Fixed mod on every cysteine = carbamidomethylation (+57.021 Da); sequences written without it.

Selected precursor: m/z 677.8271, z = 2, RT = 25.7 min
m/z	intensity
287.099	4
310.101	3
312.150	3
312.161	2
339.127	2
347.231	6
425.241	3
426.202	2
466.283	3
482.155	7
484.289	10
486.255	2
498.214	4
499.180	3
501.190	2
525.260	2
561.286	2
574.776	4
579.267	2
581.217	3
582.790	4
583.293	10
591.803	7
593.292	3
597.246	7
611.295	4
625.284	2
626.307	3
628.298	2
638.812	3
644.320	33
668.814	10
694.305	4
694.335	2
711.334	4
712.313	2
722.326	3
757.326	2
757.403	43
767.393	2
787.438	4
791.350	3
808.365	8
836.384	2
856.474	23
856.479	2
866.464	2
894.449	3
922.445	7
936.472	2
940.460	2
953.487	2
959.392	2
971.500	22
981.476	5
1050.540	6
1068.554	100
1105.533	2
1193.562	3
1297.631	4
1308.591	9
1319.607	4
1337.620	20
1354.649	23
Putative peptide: GDNPDVICHSLK
Reliability: 99%
Theoretical neutral mass: 1353.6347 Da; Mass error: +3.6 ppm; Matched intensity: 69%; Backbone bonds with an ion: 9 of 11; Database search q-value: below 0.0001
Labelled peaks: b3 = 287.099, y3 = 347.231, internal-PDVI = 425.241, internal-NPDV = 426.202, y4-18 = 466.283, b5-17 = 482.155, y4 = 484.289, y8^2 = 486.255, internal-ICHS = 498.214, b5 = 499.180, b6-17 = 581.217, y10-17^2 = 583.293, y10^2 = 591.803, y5-18 = 626.307, y5 = 644.320, b7-17 = 694.305, b7 = 711.334, y6 = 757.403, y7 = 856.474, y8-18 = 953.487, y8 = 971.500, y9-18 = 1050.540, y9 = 1068.554, y11 = 1297.631, precursor = 1354.649

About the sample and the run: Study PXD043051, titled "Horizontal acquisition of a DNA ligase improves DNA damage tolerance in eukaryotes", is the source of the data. The sample was sourced from Adineta vaga. Sample conditions: material: whole animal soluble protein extract. Digestion enzyme: trypsin. Mass spectrometer used: timsTOF Pro.